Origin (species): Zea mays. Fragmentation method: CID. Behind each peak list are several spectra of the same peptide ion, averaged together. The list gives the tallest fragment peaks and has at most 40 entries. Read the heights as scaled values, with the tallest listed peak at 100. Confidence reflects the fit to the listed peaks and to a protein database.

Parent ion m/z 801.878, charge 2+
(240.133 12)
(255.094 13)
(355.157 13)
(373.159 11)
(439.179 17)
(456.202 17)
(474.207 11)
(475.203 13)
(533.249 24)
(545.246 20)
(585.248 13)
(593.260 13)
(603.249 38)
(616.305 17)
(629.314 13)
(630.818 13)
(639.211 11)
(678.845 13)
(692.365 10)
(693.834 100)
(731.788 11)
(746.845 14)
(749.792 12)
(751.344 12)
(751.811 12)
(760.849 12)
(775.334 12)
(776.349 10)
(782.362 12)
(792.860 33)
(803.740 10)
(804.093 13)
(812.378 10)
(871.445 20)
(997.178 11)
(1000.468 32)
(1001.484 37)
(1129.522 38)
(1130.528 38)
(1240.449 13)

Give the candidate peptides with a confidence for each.
TDEKEEAPAVDAAEK, 99%

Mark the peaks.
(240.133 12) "int(APA)"
(255.094 13) "none"
(355.157 13) "none"
(373.159 11) "none"
(439.179 17) "none"
(456.202 17) "b4-H2O"
(474.207 11) "b4"
(475.203 13) "none"
(533.249 24) "y5"
(545.246 20) "none"
(585.248 13) "b5-H2O"
(593.260 13) "b11(2+)"
(603.249 38) "b5"
(616.305 17) "none"
(629.314 13) "y12(2+)"
(630.818 13) "none"
(639.211 11) "none"
(678.845 13) "none"
(692.365 10) "none"
(693.834 100) "y13(2+)"
(731.788 11) "none"
(746.845 14) "none"
(749.792 12) "none"
(751.344 12) "y14(2+)"
(751.811 12) "none"
(760.849 12) "none"
(775.334 12) "none"
(776.349 10) "none"
(782.362 12) "none"
(792.860 33) "precursor-H2O(2+)"
(803.740 10) "none"
(804.093 13) "none"
(812.378 10) "none"
(871.445 20) "y9"
(997.178 11) "none"
(1000.468 32) "y10"
(1001.484 37) "y10 isotope"
(1129.522 38) "y11"
(1130.528 38) "y11 isotope"
(1240.449 13) "none"

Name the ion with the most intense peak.
Peak at m/z 693.834, assigned y13(2+): the last 13 residues (EKEEAPAVDAAEK), charge 2+.

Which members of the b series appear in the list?
b4, b5 and b11.

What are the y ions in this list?
y5, y9, y10, y11, y12, y13 and y14.

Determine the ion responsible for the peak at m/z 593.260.
Peak at m/z 593.260, assigned b11(2+): the first 11 residues (TDEKEEAPAVD), charge 2+.